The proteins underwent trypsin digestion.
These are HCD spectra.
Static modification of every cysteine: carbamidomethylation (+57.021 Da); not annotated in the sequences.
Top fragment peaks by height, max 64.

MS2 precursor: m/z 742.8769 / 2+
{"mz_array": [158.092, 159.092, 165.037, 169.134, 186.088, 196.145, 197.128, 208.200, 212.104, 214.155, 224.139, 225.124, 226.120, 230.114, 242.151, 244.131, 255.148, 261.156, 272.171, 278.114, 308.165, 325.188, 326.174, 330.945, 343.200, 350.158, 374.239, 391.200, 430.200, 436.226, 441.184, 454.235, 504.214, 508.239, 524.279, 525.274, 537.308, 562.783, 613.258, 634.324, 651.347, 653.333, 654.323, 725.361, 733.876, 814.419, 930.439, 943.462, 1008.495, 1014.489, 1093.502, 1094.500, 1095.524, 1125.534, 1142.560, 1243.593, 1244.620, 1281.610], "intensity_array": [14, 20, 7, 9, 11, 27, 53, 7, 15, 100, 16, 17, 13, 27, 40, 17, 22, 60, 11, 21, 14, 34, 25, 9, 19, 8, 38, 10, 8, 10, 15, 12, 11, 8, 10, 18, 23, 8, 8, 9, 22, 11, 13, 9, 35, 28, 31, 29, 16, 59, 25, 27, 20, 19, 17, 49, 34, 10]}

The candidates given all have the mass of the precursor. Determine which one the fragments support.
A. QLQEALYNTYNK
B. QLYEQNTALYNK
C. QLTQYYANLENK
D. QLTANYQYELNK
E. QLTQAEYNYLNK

E, QLTQAEYNYLNK.

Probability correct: 99%
Explained peaks:
214.155,a2
261.156,y2
1014.489,y8
1243.593,y10
242.151,b2
374.239,y3
733.876,parent-H2O^2+
325.188,b3-H2O
930.439,b8-H2O
943.462,y7
814.419,y6
1094.500,b9-NH3
230.114,int TQ
326.174,b3-NH3
1093.502,b9-H2O
537.308,y4
651.347,y5
278.114,int YN
1125.534,y9-NH3
343.200,b3
525.274,b5-NH3
244.131,y2-NH3
225.124,b2-NH3
1142.560,y9
224.139,b2-H2O
212.104,int TQ-H2O
454.235,b4-NH3
653.333,b6-H2O
391.200,int NYL
524.279,b5-H2O
634.324,y5-NH3
562.783,y9-H2O^2+